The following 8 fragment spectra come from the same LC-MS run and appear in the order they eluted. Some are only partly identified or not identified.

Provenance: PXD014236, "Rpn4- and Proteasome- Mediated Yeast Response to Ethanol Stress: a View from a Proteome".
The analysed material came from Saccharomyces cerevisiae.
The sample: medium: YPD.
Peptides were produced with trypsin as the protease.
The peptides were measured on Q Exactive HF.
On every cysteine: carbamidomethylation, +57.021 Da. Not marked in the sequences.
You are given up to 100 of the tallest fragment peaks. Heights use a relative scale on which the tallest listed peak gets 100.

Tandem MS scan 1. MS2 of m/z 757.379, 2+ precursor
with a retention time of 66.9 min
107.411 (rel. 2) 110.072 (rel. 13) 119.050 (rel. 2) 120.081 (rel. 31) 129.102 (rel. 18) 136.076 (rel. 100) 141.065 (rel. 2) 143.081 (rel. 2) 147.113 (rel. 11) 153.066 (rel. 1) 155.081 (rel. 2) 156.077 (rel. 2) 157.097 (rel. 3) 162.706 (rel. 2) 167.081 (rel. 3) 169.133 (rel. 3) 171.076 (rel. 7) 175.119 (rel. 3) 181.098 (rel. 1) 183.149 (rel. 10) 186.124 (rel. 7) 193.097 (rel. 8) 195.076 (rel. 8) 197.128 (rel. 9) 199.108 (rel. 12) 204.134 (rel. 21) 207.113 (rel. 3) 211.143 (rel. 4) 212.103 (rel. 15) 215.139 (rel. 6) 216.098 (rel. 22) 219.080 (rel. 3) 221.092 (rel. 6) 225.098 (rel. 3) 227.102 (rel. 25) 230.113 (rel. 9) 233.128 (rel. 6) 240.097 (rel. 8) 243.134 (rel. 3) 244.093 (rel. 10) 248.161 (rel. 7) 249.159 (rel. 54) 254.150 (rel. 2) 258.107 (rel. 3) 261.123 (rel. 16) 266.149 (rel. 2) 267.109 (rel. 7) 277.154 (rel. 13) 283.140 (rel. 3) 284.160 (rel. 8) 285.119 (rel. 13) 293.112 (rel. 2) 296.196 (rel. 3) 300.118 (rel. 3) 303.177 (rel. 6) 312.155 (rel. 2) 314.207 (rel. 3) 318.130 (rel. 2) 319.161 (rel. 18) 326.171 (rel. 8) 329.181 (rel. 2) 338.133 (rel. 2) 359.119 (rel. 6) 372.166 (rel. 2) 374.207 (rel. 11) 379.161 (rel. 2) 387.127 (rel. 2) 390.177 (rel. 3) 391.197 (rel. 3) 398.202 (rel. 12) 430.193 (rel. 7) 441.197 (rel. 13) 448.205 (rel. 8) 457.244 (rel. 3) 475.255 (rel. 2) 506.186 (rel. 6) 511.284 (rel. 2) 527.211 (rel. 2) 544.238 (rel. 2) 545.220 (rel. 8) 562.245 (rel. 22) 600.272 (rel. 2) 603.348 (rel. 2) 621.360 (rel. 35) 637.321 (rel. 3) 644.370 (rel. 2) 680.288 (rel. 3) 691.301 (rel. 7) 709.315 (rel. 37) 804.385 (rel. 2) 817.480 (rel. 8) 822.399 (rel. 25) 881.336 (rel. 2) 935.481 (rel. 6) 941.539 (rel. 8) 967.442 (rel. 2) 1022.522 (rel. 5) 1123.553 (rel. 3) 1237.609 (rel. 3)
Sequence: IYNTSIIFNEDGK
Probability correct: 0.99
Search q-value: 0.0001 | Observed mass: 1512.743 Da
Peak labels: 147.113 [y1 +K], 204.134 [y2 +G], 319.161 [y3 +D], 448.205 [y4 +E], 562.245 [y5 +N], 709.315 [y6 +F], 822.399 [y7 +I], 935.481 [y8 +I], 1022.522 [y9 +S], 1123.553 [y10 +T], 1237.609 [y11 +N], 277.154 [b2 +IY], 391.197 [b3 +N], 129.102 [y1-H2O], 186.124 [y2-H2O], 430.193 [y4-H2O], 544.238 [y5-H2O], 545.220 [y5-NH3], 691.301 [y6-H2O], 804.385 [y7-H2O], 249.159 [a2], 216.098 [internal NT], 244.093 [internal NE], 296.196 [internal SII-H2O], 314.207 [internal SII], 359.119 [internal NED], 379.161 [internal YNT], 506.186 [internal FNED], 120.081 [imm. F], 136.076 [imm. Y]

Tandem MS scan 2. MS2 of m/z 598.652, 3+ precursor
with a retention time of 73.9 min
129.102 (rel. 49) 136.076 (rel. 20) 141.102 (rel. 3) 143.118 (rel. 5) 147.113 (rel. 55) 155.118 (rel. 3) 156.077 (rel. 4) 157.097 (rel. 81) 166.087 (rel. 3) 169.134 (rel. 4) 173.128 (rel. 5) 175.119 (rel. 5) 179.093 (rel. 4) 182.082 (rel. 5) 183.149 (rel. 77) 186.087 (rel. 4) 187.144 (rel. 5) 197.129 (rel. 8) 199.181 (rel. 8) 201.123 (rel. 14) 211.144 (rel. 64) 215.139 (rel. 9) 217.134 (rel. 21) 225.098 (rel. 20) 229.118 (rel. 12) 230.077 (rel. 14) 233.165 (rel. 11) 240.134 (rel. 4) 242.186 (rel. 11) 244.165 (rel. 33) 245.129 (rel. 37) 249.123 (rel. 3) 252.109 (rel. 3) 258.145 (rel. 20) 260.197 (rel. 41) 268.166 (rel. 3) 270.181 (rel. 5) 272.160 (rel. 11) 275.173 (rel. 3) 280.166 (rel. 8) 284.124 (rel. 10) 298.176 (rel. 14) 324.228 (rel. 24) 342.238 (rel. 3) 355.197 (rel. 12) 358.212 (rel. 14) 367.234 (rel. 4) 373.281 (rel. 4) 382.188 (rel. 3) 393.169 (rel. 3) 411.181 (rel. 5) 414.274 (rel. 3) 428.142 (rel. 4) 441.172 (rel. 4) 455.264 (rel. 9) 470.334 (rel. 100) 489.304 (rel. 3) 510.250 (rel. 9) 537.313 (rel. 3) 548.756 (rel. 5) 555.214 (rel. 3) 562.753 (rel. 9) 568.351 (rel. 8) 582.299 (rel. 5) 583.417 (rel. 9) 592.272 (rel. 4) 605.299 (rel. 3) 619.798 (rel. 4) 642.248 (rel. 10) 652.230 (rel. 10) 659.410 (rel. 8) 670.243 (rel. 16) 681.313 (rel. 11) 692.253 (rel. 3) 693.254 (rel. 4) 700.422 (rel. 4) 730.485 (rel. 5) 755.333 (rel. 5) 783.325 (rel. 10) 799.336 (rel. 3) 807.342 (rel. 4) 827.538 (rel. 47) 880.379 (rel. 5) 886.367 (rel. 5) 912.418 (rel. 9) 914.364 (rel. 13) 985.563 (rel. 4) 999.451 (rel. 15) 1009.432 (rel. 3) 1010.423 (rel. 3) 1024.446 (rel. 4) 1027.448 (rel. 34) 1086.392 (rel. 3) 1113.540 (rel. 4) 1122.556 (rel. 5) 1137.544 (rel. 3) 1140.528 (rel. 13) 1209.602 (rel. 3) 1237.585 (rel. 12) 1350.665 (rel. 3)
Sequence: SPIDNSESHPFIPLLK
Probability correct: 0.98
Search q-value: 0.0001 | Observed mass: 1792.934 Da
Peak labels: 147.113 [y1 +K], 260.197 [y2 +L], 373.281 [y3 +L], 187.144 [y3^2], 470.334 [y4 +P], 583.417 [y5 +I], 730.485 [y6 +F], 827.538 [y7 +P], 414.274 [y7^2], 298.176 [b3 +SPI], 129.102 [y1-H2O], 242.186 [y2-H2O], 280.166 [b3-H2O], 157.097 [a2], 270.181 [a3], 324.228 [internal IPL], 358.212 [internal PFI], 382.188 [internal HPF], 441.172 [internal SESH], 455.264 [internal PFIP], 568.351 [internal PFIPL]

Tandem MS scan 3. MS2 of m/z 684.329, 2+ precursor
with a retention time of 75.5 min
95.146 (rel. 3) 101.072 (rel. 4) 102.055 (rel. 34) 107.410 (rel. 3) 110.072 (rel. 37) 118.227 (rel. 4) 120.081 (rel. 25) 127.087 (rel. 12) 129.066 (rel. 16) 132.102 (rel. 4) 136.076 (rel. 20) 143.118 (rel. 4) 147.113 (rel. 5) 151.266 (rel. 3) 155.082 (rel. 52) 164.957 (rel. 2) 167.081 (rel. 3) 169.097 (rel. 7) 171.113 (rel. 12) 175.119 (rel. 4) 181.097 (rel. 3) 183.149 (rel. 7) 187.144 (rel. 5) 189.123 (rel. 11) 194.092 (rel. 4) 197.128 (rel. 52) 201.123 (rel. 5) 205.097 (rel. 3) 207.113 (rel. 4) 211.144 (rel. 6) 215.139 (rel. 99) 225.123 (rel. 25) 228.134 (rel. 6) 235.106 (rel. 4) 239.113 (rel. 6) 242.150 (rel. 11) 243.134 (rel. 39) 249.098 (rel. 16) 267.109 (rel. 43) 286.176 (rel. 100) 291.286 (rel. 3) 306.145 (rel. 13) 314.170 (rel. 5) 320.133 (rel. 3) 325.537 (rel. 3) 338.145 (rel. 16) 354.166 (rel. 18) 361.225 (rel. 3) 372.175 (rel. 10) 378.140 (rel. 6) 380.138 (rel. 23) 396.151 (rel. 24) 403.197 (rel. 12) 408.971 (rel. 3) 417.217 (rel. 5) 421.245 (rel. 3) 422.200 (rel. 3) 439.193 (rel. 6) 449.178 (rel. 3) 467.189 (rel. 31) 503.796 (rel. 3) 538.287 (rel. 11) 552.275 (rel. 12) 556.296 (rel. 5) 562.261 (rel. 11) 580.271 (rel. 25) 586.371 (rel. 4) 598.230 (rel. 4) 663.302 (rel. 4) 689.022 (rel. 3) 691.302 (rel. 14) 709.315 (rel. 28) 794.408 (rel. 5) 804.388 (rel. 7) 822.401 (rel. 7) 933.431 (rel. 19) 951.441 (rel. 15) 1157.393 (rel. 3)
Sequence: AHELELEEQNR
Probability correct: 0.75
Other possibilities: AHEELLEEQNR (prob. 0.05)
Observed mass: 1366.643 Da
Peak labels, assuming the first: 175.119 [y1 +R], 417.217 [y3 +QN], 338.145 [b3 +AHE], 580.271 [b5 +LE], 822.401 [b7 +LE], 951.441 [b8 +E], 320.133 [b3-H2O], 562.261 [b5-H2O], 804.388 [b7-H2O], 933.431 [b8-H2O], 552.275 [a5], 794.408 [a7], 101.072 [imm. Q], 102.055 [imm. E], 110.072 [imm. H]

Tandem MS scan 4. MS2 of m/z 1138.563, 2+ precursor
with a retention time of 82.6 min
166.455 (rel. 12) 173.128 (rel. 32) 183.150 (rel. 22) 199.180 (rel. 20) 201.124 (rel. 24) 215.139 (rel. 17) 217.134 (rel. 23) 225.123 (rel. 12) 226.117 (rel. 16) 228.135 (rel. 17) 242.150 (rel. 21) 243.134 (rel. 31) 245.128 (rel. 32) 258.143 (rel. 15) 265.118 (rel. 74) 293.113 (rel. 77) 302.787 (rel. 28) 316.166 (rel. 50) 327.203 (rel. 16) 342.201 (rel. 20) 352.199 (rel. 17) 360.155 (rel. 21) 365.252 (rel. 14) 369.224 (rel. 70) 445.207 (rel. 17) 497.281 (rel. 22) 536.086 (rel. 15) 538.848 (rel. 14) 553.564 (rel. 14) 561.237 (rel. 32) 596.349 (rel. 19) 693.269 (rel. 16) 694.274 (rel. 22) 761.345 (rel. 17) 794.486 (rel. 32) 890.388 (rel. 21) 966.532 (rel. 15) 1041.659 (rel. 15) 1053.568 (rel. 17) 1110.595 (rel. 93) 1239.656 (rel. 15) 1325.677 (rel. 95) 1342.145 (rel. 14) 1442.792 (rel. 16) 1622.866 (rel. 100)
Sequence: EYVFDPSLSQGSGDVVVQPPR
Probability correct: 0.99
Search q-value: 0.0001 | Observed mass: 2275.111 Da
Peak labels: 369.224 [y3 +PPR], 497.281 [y4 +Q], 596.349 [y5 +V], 794.486 [y7 +VV], 966.532 [y9 +GD], 1053.568 [y10 +S], 1110.595 [y11 +G], 1325.677 [y13 +SQ], 293.113 [b2 +EY], 352.199 [y3-NH3], 265.118 [a2], 173.128 [internal SL-CO], 201.124 [internal SL], 226.117 [internal QP], 228.135 [internal VQ], 327.203 [internal VVQ], 360.155 [internal FDP]

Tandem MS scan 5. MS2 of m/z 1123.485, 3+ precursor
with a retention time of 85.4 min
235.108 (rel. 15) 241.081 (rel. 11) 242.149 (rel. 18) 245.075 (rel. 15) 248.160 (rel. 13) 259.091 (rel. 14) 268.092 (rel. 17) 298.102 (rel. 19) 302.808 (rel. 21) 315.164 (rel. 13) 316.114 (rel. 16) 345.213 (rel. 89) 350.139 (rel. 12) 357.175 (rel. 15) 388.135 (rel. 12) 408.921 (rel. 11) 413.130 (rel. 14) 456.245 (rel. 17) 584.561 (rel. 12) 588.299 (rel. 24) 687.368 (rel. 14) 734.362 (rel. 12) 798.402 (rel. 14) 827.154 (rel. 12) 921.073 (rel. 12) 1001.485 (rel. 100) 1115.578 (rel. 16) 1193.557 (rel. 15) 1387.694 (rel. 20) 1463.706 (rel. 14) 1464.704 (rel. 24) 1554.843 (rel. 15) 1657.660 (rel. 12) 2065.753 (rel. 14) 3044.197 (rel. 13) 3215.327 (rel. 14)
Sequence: GEEDADEEETAEGQTNSISDFLGEQVNEPTK
Probability correct: 0.60
Observed mass: 3367.433 Da
Peak labels: 248.160 [y2 +TK], 345.213 [y3 +P], 588.299 [y5 +NE], 687.368 [y6 +V], 1001.485 [y9 +GEQ], 1463.706 [y13], 316.114 [b3 +GEE], 456.245 [y4-H2O], 798.402 [y7-NH3], 298.102 [b3-H2O], 413.130 [b4-H2O], 241.081 [internal EE-H2O], 245.075 [internal ED], 259.091 [internal EE], 315.164 [internal NSI], 357.175 [internal EQV], 388.135 [internal EEE], 1464.704 [y13 M+1]

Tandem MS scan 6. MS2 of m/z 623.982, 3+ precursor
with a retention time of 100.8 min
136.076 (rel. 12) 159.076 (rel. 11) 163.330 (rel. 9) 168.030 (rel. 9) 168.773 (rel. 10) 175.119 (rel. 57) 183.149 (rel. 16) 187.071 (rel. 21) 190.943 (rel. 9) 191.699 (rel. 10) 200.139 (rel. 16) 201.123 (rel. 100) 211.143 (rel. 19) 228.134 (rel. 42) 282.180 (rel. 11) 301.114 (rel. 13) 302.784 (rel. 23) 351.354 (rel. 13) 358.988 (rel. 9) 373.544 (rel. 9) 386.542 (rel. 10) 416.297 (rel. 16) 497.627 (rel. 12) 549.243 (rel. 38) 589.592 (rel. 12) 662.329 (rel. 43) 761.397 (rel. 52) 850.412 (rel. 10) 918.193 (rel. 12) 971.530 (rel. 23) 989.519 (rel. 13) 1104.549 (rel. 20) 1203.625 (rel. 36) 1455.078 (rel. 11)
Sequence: DANLEDQLPLVIVCDR
Probability correct: 0.90
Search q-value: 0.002 | Observed mass: 1868.924 Da
Peak labels: 175.119 [y1 +R], 549.243 [y4 +VCD], 662.329 [y5 +I], 761.397 [y6 +V], 971.530 [y8 +PL], 187.071 [b2 +DA], 301.114 [b3 +N], 159.076 [a2]
Probably mixed in: DLLNLVVDESEIDKLR (3+, m/z 624.34): 416.297 [y3], 989.519 [y8], 1104.549 [y9], 1203.625 [y10]

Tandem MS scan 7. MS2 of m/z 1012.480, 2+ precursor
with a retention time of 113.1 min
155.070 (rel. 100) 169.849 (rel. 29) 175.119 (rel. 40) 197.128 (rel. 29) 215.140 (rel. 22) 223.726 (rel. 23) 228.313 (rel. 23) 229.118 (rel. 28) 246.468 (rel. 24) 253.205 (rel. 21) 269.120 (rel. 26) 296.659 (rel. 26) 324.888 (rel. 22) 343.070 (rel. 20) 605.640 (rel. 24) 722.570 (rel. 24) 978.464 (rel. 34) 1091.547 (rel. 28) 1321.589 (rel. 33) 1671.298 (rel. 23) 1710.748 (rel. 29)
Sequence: LDFDIVDDIGNQVFEER
Probability correct: 0.90
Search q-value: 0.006 | Observed mass: 2022.945 Da
Peak labels: 175.119 [y1 +R], 978.464 [y8], 1091.547 [y9 +I], 1321.589 [y11 +DD], 229.118 [b2 +LD]

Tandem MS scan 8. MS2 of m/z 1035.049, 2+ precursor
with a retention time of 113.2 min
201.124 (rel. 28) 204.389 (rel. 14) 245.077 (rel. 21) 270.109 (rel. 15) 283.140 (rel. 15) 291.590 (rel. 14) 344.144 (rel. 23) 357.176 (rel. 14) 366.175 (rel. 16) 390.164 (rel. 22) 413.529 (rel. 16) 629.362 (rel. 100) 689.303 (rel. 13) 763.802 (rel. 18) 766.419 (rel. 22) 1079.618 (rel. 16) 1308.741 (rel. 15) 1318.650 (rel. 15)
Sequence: EDVASFIVESLLHPNATVK
Probability correct: 0.90
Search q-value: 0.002 | Observed mass: 2068.083 Da
Peak labels: 629.362 [y6], 766.419 [y7 +H], 1079.618 [y10 +SLL], 245.077 [b2 +ED], 344.144 [b3 +V], 201.124 [internal SL], 283.140 [internal PNA]